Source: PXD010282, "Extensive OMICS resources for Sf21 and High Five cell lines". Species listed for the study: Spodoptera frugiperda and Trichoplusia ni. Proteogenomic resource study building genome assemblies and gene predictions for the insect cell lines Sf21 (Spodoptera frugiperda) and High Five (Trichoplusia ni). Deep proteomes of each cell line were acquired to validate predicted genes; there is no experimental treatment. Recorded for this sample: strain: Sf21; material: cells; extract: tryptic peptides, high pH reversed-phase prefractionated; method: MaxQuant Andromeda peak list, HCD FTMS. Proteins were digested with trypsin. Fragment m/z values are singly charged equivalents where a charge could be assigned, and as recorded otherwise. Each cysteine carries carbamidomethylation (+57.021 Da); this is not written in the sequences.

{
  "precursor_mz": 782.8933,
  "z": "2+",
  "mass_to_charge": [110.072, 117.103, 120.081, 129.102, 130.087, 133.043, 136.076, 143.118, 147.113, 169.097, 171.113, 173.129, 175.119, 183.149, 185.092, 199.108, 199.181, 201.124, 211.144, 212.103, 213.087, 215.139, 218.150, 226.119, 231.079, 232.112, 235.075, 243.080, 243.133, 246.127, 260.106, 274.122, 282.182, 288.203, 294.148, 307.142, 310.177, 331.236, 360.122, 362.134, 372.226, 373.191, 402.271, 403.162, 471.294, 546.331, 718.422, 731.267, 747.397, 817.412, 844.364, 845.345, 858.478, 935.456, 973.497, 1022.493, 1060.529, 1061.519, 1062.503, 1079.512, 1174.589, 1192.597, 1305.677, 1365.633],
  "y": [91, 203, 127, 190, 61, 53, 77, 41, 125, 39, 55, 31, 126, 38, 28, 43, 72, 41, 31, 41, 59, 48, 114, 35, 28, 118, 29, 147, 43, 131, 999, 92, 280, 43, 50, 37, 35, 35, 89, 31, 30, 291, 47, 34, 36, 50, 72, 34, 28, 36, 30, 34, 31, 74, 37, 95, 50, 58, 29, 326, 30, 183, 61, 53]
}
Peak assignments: {"y(1) +K": 147.113, "y(2) +A": 218.150, "y(3) +I": 331.236, "y(4) +A": 402.271, "y(9)": 935.456, "y(10) +S": 1022.493, "y(11) +G": 1079.512, "y(12) +I": 1192.597, "y(13) +I": 1305.677, "b(2) +VC": 260.106, "b(3) +I": 373.191, "y(1)-H2O": 129.102, "y(1)-NH3": 130.087, "y(2)-NH3": 201.124, "y(5)-H2O": 471.294, "y(12)-H2O": 1174.589, "a(2)": 232.112, "int(IG-CO)": 143.118, "int(IG)": 171.113, "int(CI-CO)": 246.127, "int(CI)": 274.122, "imm. C(cam)": 133.043}
Peptide call: VCIIGSGNW[Dioxidation]GSAIAK
Certainty: 0.85
Mods: dioxidation on W9 | Monoisotopic mass: 1563.7715 Da | Mass error: +0.3 ppm | Bonds covered: 9 of 14 | Precursor neutral mass: 1563.772 Da